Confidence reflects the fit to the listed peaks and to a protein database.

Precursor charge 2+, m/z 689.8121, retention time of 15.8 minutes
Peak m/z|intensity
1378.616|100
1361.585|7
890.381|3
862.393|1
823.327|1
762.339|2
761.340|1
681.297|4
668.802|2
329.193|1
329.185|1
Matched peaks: 862.39 y7; 761.34 b6; 890.38 b7; 329.19 a3; 681.30 p-NH3²⁺; 1378.62 p
Possible peptides:
#1 RAEC[Carbamidomethyl]MLEQADR - probable, 90%
Molecular formula: C53H91N19O20S2 | Intensity explained: 89%

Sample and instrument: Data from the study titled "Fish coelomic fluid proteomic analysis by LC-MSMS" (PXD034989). Protease for the digest: trypsin. Data acquired on timsTOF Pro.